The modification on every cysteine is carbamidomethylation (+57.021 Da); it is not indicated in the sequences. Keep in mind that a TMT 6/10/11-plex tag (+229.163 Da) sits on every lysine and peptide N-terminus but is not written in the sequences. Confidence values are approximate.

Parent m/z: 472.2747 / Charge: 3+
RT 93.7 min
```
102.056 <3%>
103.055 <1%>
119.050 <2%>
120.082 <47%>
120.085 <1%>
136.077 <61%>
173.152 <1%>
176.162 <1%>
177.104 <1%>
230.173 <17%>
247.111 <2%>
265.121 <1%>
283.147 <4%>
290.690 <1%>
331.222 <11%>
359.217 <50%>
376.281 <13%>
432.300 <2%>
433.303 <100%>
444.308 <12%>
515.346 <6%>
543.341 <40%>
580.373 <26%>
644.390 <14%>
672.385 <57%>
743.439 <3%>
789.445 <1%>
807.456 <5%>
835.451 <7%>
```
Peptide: ELAEYFGK
ID confidence: firm
Mods: only the fixed ones
Matched intensity: 96%
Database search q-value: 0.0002
From protein: Small ribosomal subunit protein uS9 (rpsI, B8FW05)
Species: Desulfitobacterium hafniense
Neutral mass: 1413.802 Da
Peak annotations:
y1 376.281
y2 433.303
y3 580.373
y3++ 290.690
y4 743.439
b1 359.217
b3 543.341
b4 672.385
b5 835.451
a1 331.222
a2 444.308
a3 515.346
a4 644.390
a5 807.456
imm(E) 102.056
imm(F) 120.082
imm(Y) 136.077
cleaved tag 230.173

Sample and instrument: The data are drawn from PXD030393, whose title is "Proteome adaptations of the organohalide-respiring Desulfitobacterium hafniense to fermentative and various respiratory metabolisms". The sample derives from Desulfitobacterium hafniense DCB-2. Experimental condition: strain: DCB-2; material: cells; extract: OFF-Gel peptide fraction; fraction: 02. Digestion: trypsin. Tandem mass spectra were obtained on Orbitrap Fusion Lumos by means of HCD fragmentation.